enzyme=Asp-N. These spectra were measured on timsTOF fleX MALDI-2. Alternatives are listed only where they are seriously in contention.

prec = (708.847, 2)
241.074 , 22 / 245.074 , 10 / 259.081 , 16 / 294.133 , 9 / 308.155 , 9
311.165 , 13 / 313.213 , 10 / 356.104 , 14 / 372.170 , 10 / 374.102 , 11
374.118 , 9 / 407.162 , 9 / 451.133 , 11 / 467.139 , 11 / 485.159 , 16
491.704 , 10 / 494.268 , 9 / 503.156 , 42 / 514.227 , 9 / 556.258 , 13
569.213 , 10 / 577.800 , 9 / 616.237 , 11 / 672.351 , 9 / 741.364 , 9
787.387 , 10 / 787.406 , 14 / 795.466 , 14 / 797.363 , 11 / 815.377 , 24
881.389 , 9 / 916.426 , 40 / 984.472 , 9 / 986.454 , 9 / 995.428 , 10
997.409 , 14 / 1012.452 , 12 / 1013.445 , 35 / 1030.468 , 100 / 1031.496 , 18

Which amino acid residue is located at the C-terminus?
Threonine (T).

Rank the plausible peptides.
DEEEIKATNPVAT
Reliability: confident

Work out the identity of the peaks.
[(245.074, "b2"), (356.104, "b3-H2O"), (374.118, "b3"), (485.159, "b4-H2O"), (503.156, "b4"), (577.800, "y11-H2O++"), (616.237, "b5"), (797.363, "b7-H2O"), (815.377, "b7"), (916.426, "b8"), (1012.452, "b9-H2O"), (1013.445, "b9-NH3"), (1030.468, "b9")]